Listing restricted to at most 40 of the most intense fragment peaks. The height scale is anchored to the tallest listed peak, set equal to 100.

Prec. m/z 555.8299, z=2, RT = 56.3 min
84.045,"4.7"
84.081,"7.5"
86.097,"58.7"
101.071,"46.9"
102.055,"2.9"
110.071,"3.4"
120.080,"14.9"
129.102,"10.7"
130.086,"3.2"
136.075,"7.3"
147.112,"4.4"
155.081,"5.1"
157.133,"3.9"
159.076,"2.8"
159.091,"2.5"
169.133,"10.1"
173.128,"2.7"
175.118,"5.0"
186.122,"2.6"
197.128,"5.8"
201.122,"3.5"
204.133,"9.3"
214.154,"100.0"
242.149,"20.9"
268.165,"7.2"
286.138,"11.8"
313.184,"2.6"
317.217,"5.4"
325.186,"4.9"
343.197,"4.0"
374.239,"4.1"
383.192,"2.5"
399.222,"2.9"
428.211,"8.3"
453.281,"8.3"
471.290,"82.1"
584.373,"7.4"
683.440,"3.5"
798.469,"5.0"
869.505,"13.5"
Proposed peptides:
#1 (+57.02)-ALADVIPGLGK, probability 70%
Measured neutral mass: 1109.645 Da
Annotation: 84.081 = immonium K-NH3, 86.097 = immonium L/I, 101.071 = a1, 129.102 = y1-H2O, 130.086 = y1-NH3, 147.112 = y1, 155.081 = int PG, 186.122 = y2-H2O, 204.133 = y2, 214.154 = a2, 242.149 = b2, 268.165 = int IPG, 286.138 = int ADV, 313.184 = b3, 317.217 = y3, 325.186 = int PGLG, 374.239 = y4, 399.222 = int LADV, 428.211 = b4, 471.290 = y5, 584.373 = y6, 683.440 = y7, 798.469 = y8, 869.505 = y9

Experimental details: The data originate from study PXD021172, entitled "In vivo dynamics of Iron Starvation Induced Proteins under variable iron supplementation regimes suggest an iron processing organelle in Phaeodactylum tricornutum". Species of origin: Phaeodactylum tricornutum. Experimental condition: material: cells. Digest: trypsin. Mass spectrometer used: Q Exactive Plus.